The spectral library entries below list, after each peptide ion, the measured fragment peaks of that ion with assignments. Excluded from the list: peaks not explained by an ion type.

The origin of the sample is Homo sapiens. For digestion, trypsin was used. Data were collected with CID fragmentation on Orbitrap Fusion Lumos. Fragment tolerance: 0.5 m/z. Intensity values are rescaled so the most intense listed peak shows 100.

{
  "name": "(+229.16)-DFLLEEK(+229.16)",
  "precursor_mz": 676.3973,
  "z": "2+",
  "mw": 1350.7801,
  "mzs": [345.25, 376.30, 377.26, 464.29, 474.37, 487.36, 492.34, 504.52, 505.42, 577.46, 605.42, 634.44, 667.49, 690.49, 718.53, 747.50, 748.39, 847.58, 848.53, 860.66, 948.59, 976.60, 1007.72, 1008.74],
  "intensities": [56.8, 70.4, 5.6, 16.9, 5.5, 9.8, 59.7, 7.1, 76.9, 19.8, 100.0, 68.1, 53.3, 13.8, 60.8, 87.7, 5.2, 74.5, 6.0, 53.1, 6.3, 51.3, 79.1, 7.1],
  "label": ["b1", "y1", "y1 13C", "a2", "b2-18", "y2-18", "b2", "y6(2+)", "y2", "a3", "b3", "y3", "precursor-18(2+)", "a4", "b4", "y4", "y4 13C", "b5", "b5 13C", "y5", "a6", "b6", "y6", "y6 13C"]
}
Posterior probability: 0.99

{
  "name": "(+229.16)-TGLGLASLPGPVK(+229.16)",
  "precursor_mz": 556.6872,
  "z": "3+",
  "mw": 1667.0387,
  "mzs": [286.78, 363.84, 371.83, 376.29, 377.36, 406.37, 415.30, 420.41, 462.90, 471.90, 473.34, 475.37, 476.42, 520.48, 572.44, 629.44, 726.52, 727.54, 742.51, 811.55, 812.52, 829.56, 942.67, 943.63, 1096.71],
  "intensities": [6.1, 82.2, 3.9, 8.5, 2.4, 14.4, 6.3, 2.1, 100.0, 28.1, 4.6, 6.0, 2.4, 4.5, 9.5, 4.6, 86.1, 8.4, 1.6, 12.4, 1.2, 5.6, 31.2, 5.3, 1.4],
  "label": ["y3(2+)", "y5(2+)", "b6(2+)", "y1", "y1 13C", "b7-18(2+)", "b7(2+)", "y6(2+)", "b8-18(2+)", "b8(2+)", "a3", "y2", "y2 13C", "b9(2+)", "y3", "y4", "y5", "y5 13C", "b6", "b7-18", "b7-18 13C", "b7", "b8", "b8 13C", "b10"]
}
Posterior probability: 0.99

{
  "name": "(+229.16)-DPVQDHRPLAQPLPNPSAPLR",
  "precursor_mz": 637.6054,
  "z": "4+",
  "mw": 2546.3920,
  "mzs": [320.92, 426.48, 496.57, 528.90, 531.60, 566.58, 598.96, 744.26, 754.47, 848.98, 851.52, 852.52, 954.68],
  "intensities": [2.3, 28.4, 19.1, 26.8, 4.0, 100.0, 3.1, 24.3, 2.0, 14.5, 37.0, 21.0, 2.4],
  "label": ["y6(2+)", "y8(2+)", "b11(3+)", "b12(3+)", "y10(2+)", "b13(3+)", "b14(3+)", "b11(2+)", "y7", "b13(2+)", "y8", "y8 13C", "b15(2+)"]
}
Posterior probability: 0.99

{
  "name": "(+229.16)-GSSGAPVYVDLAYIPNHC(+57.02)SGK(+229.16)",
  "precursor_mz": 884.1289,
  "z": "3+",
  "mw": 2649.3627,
  "mzs": [376.27, 474.97, 515.07, 518.35, 520.37, 521.46, 524.50, 571.64, 582.05, 589.36, 590.37, 638.62, 674.14, 680.38, 681.42, 745.29, 755.41, 785.49, 786.45, 817.53, 818.56, 931.57, 948.62, 949.64, 1011.53, 1012.47, 1028.60, 1029.56, 1047.63, 1141.58, 1162.67, 1163.64, 1182.73, 1275.69, 1276.73, 1304.72, 1305.75, 1346.75, 1509.96, 1622.92],
  "intensities": [5.1, 27.1, 28.9, 2.1, 6.1, 2.0, 27.0, 8.3, 21.4, 23.0, 5.7, 42.0, 51.7, 13.1, 4.2, 8.6, 4.4, 17.9, 8.6, 5.5, 2.4, 3.3, 13.2, 3.9, 6.2, 3.0, 100.0, 55.5, 3.3, 7.7, 27.5, 19.5, 9.1, 2.6, 1.8, 6.9, 5.9, 6.1, 4.7, 11.6],
  "label": ["y1", "b8(2+)", "y7(2+)", "b4", "y3", "y3 13C", "b9(2+)", "y8(2+)", "b10(2+)", "b5", "b5 13C", "b11(2+)", "b12(2+)", "y4", "y4 13C", "y11(2+)", "b13(2+)", "b7", "b7 13C", "y5", "y5 13C", "y6", "b8", "b8 13C", "y7-17", "y7-17 13C", "y7", "y7 13C", "b9", "y8", "b10", "b10 13C", "y20(2+)", "b11", "b11 13C", "y9", "y9 13C", "b12", "b13", "b14"]
}
Posterior probability: 0.99

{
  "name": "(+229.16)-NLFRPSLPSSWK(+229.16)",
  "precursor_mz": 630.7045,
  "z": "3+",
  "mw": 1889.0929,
  "mzs": [344.19, 376.36, 380.78, 457.34, 529.30, 544.40, 562.37, 563.53, 586.43, 604.42, 605.41, 621.68, 624.82, 649.43, 717.55, 736.45, 774.11, 833.52, 834.47, 946.58, 1057.73, 1130.70, 1131.66],
  "intensities": [18.7, 39.2, 29.0, 23.2, 25.7, 12.0, 24.2, 8.5, 10.5, 22.1, 8.1, 52.1, 53.4, 30.3, 23.4, 23.3, 39.2, 100.0, 15.2, 8.3, 14.6, 34.9, 8.1],
  "label": ["b1", "y1", "b4(2+)", "b2", "b7(2+)", "y2-18", "y2", "y2 13C", "b3-18", "b3", "b3 13C", "b9(2+)", "precursor-18(3+)", "y3", "y10(2+)", "y4", "y11(2+)", "y5", "y5 13C", "y6", "b7", "y8", "y8 13C"]
}
Posterior probability: 0.99